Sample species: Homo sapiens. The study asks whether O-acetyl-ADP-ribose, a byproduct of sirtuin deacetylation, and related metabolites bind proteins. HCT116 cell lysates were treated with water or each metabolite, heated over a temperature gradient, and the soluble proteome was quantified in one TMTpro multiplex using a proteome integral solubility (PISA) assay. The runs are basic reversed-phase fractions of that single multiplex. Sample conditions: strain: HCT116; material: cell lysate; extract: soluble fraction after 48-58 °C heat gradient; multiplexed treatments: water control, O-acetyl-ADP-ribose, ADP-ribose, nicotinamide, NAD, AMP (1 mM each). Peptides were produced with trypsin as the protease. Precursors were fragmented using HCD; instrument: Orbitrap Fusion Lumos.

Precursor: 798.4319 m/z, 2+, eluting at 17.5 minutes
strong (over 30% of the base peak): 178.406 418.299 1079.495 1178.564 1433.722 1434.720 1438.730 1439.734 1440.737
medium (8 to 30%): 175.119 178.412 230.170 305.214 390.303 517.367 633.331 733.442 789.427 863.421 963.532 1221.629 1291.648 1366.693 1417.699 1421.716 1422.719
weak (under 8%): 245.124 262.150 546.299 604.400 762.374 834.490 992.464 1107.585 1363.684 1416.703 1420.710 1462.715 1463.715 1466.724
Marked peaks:
175.119,y(1) +R
262.150,y(2) +S
546.299,y(5) +GNI
633.331,y(6) +S
762.374,y(7) +E
863.421,y(8) +T
992.464,y(9) +E
1079.495,y(10) +S
1178.564,y(11) +V
418.299,b(1) +(tmtpro)-L
517.367,b(2) +V
604.400,b(3) +S
733.442,b(4) +E
834.490,b(5) +T
963.532,b(6) +E
1107.585,b(8) +SG
1221.629,b(9) +N
245.124,y(2)-NH3
390.303,a(1)
789.427,precursor-H2O^2
305.214,whole tag
Assignment: (tmtpro)-LVSETESGNISR
How sure: 99%
Modified residues: a TMTpro tag on the N-terminus
Error: +0.3 ppm
Bond coverage: 11 of 11
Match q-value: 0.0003
Species: Homo sapiens
Measured neutral mass: 1594.849 Da